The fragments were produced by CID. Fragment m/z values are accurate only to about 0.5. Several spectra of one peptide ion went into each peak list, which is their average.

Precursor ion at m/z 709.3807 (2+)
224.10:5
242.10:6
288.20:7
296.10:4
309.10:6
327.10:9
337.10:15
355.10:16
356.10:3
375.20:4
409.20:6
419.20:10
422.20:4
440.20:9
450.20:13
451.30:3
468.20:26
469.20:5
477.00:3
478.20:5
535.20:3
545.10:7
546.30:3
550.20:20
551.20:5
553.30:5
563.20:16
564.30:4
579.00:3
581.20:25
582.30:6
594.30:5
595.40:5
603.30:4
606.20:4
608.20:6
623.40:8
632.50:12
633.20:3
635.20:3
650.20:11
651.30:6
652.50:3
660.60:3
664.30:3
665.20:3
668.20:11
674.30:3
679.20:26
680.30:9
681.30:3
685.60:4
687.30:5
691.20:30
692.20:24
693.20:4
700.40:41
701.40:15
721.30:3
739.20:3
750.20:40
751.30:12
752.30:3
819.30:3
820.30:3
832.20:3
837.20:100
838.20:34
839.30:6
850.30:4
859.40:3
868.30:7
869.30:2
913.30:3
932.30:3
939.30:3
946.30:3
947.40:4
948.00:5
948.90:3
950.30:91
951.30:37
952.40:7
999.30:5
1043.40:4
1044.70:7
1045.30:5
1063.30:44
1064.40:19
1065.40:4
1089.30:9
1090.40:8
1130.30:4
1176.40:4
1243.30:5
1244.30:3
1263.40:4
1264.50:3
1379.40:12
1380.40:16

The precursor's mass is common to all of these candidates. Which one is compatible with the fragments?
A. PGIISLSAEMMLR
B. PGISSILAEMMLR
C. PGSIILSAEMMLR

Candidate C, PGSIILSAEMMLR. Ion types: b and y; matched: 19 for A, 17 for B and 23 for C.

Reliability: confident
Peaks accounted for:
* 242.10 = b3+
* 288.20 = y2+
* 327.10 = a4+
* 337.10 = b4-H2O+
* 355.10 = b4+
* 356.10 = b4+ M+1
* 419.20 = y3+ or y7++
* 440.20 = a5+
* 450.20 = b5-H2O+
* 451.30 = b5-H2O+ M+1
* 468.20 = b5+
* 469.20 = b5+ M+1
* 550.20 = y4+
* 551.20 = y4+ M+1
* 563.20 = b6-H2O+
* 564.30 = b6-H2O+ M+1
* 581.20 = b6+
* 582.30 = b6+ M+1
* 623.40 = y11-H2O++
* 632.50 = y11++
* 650.20 = b7-H2O+
* 668.20 = b7+
* 679.20 = y5+
* 680.30 = y5+ M+1
* 700.40 = parent-H2O++
* 721.30 = b8-H2O+
* 739.20 = b8+
* 750.20 = y6+
* 751.30 = y6+ M+1
* 819.30 = y7-H2O+
* 837.20 = y7+
* 838.20 = y7+ M+1
* 850.30 = b9-H2O+
* 868.30 = b9+
* 869.30 = b9+ M+1
* 932.30 = y8-H2O+
* 950.30 = y8+
* 951.30 = y8+ M+1
* 999.30 = b10+
* 1063.30 = y9+
* 1064.40 = y9+ M+1
* 1176.40 = y10+